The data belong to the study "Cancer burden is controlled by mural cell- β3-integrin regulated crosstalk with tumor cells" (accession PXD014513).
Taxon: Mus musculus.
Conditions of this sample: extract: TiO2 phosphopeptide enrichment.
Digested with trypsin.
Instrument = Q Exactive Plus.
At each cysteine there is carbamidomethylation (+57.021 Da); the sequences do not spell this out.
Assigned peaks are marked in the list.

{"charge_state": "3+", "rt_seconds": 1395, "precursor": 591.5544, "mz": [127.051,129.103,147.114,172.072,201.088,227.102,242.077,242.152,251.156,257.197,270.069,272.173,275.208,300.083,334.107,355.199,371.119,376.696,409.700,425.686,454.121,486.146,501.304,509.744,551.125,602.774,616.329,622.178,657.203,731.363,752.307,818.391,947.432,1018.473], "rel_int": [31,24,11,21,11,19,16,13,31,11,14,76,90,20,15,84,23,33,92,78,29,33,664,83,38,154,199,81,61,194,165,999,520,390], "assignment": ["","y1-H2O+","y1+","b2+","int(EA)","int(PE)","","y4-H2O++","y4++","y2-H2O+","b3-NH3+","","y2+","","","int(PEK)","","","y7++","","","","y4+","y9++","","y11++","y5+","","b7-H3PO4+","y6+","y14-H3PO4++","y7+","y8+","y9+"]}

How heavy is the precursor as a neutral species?
1771.641 Da, i.e. (m/z − 1.00728) × 3.

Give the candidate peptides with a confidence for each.
GNDS[Phospho]DGEAESDDPEKK
Reliability: confident

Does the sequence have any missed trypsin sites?
Total missed: 1 (after K15).

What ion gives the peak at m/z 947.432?
The identity of the m/z 947.432 peak is y8+: the last 8 residues (ESDDPEKK), charge 1+.